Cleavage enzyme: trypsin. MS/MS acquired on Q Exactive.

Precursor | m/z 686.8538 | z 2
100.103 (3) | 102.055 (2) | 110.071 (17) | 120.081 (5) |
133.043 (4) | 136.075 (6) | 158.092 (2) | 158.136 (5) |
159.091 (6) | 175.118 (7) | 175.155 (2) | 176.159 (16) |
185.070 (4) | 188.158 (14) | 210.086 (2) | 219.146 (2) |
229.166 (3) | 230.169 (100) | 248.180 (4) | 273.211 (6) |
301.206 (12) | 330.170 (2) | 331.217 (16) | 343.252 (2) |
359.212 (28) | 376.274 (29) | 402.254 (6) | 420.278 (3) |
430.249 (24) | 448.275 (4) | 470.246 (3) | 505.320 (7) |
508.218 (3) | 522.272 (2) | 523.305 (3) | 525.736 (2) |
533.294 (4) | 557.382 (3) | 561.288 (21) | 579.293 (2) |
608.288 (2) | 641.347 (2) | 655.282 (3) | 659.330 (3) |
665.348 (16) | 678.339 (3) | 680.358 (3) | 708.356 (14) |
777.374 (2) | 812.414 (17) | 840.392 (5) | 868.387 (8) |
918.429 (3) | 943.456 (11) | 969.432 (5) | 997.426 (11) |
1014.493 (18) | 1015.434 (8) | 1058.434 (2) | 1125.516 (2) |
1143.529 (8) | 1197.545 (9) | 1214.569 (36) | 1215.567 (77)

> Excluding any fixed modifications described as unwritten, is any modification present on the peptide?
Affirmative: a TMT 6/10/11-plex tag on the N-terminus, carbamidomethylation on C5 and a TMT 6/10/11-plex tag on K7.

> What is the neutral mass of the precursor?
Computed: 1371.693 Da. Method: (m/z − 1.00728) × 2.

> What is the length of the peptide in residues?
The peptide has 7 residues.

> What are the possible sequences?
[+229.1629]-EAMFC[+57.0215]EK[+229.1629]
Confidence in the match: 99%
Could also be: none close

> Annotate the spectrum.
102.055: E immonium | 120.081: F immonium | 133.043: C(cam) immonium | 230.169: tag ion | 331.217: a_1 | 359.212: b_1 | 376.274: y_1 | 402.254: a_2 | 430.249: b_2 | 505.320: y_2 | 533.294: a_3 | 561.288: b_3 | 665.348: y_3 | 678.339: precursor-NH3++ | 680.358: a_4 | 708.356: b_4 | 812.414: y_4 | 840.392: a_5 | 868.387: b_5 | 943.456: y_5 | 969.432: a_6 | 997.426: b_6 | 1014.493: y_6

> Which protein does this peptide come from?
Uncharacterized protein (NEMVEDRAFT_v1g245497, A7SIK0), residues 383 to 389.

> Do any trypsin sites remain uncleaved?
No.

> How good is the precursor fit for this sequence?
Using the theoretical m/z of 686.8539, one obtains an error of -0.1 ppm.